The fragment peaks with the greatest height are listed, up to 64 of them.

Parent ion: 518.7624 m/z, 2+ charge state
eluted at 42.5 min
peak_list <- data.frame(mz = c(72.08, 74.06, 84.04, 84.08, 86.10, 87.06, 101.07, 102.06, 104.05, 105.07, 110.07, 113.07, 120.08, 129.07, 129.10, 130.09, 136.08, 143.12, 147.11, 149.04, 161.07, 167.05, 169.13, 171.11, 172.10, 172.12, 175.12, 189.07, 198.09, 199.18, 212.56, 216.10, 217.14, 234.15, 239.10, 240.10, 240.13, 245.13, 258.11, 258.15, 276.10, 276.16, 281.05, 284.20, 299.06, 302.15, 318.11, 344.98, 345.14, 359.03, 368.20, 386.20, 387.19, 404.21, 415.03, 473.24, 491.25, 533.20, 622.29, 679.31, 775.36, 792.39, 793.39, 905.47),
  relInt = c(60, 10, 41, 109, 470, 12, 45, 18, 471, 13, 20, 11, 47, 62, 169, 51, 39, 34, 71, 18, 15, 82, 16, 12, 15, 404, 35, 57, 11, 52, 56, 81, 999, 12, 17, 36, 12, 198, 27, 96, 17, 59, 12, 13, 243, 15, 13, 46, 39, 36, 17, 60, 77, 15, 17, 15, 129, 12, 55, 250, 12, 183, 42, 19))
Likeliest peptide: MLLGMSQEK 99%
Mods: none
Theoretical neutral mass: 1035.5093 Da
Bonds covered: 8 of 8
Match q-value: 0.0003
Precursor neutral mass: 1035.510 Da
Marked peaks:
* 84.04 = Imm-E-H2O
* 84.08 = Imm-K-NH3
* 86.10 = Imm-L/I
* 101.07 = Imm-Q
* 102.06 = Imm-E
* 104.05 = Imm-M
* 129.10 = y1-H2O
* 130.09 = y1-NH3
* 143.12 = int LG-CO
* 147.11 = y1
* 161.07 = int GM-CO
* 171.11 = int LG
* 189.07 = int GM
* 198.09 = int SQ-H2O
* 216.10 = int SQ
* 217.14 = a2
* 245.13 = b2
* 258.15 = y2-H2O
* 276.10 = int GMS
* 276.16 = y2
* 284.20 = int LLG
* 345.14 = int SQE
* 386.20 = y3-H2O
* 387.19 = y3-NH3
* 404.21 = y3
* 473.24 = y4-H2O
* 491.25 = y4
* 622.29 = y5
* 679.31 = y6
* 775.36 = y7-NH3
* 792.39 = y7
* 905.47 = y8

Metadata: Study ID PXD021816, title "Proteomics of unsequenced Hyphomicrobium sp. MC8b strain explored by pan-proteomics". Sample organism: Hyphomicrobium sp. MC8b. Recorded for this sample: strain: MC8b; material: cells; medium: mineral minimal medium; time: exponential phase; genome: PRJEB40967. Digestion was done with trypsin. Acquisition instrument: Q Exactive HF.